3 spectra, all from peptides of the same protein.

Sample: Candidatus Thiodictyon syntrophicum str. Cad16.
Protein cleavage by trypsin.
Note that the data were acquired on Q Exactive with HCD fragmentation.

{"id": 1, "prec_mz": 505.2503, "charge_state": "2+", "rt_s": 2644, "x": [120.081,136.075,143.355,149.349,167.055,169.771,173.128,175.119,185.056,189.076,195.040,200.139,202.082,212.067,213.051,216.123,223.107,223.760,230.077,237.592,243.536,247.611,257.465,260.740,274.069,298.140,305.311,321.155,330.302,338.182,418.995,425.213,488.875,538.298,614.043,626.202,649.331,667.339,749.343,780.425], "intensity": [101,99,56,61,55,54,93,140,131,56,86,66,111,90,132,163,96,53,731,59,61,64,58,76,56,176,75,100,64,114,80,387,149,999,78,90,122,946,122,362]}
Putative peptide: DNLELSYR (high, 99%)
Marked peaks: 136.075 imm Y; 175.119 y1; 202.082 a2; 212.067 b2-H2O; 213.051 b2-NH3; 230.077 b2; 321.155 y2-NH3; 338.182 y2; 425.213 y3; 538.298 y4; 649.331 y5-H2O; 667.339 y5; 780.425 y6

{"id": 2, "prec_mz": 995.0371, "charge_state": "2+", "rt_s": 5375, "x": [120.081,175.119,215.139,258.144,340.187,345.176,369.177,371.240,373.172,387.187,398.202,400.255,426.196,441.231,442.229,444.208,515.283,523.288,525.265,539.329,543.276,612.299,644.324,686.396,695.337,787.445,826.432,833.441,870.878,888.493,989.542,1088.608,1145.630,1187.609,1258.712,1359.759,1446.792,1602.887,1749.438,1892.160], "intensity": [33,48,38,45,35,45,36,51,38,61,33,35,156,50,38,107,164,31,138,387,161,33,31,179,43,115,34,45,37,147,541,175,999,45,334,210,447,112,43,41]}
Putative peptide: DGLTGVSTLGVTTTFPAPVR (high, 99%)
Marked peaks: 120.081 imm F; 175.119 y1; 215.139 int(LT); 258.144 a3; 345.176 int(TGVS); 369.177 b4-H2O; 371.240 y3; 387.187 b4; 426.196 b5-H2O; 444.208 b5; 515.283 a6; 525.265 b6-H2O; 539.329 y5; 543.276 b6; 612.299 b7-H2O; 686.396 y6; 787.445 y7; 826.432 b9-H2O; 888.493 y8; 989.542 y9; 1088.608 y10; 1145.630 y11; 1258.712 y12; 1359.759 y13; 1446.792 y14; 1602.887 y16

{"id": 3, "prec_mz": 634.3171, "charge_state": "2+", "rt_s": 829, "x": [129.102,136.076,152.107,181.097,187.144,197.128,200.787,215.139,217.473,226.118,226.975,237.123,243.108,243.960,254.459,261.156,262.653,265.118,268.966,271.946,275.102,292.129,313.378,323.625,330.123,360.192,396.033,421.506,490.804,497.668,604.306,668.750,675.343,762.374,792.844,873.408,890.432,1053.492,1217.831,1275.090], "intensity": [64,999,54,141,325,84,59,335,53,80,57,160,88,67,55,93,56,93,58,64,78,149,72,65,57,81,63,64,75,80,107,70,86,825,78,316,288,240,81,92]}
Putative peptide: LTYQSANQTNK (high, 99%)
Marked peaks: 129.102 y1-H2O; 136.076 imm Y; 187.144 a2; 197.128 b2-H2O; 215.139 b2; 237.123 int(TY-CO); 243.108 int(NQ); 261.156 y2; 265.118 int(TY); 292.129 int(YQ); 360.192 b3-H2O; 604.306 y5; 675.343 y6; 762.374 y7; 873.408 y8-NH3; 890.432 y8; 1053.492 y9

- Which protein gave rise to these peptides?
  RHS repeat protein (THSYN_14500, A0A2K8U8Y4).

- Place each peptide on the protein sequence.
  DNLELSYR (173-180), LTYQSANQTNK (308-318), DGLTGVSTLGVTTTFPAPVR (676-695).

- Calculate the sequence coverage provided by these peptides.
  They cover 39 of 791 residues (5%).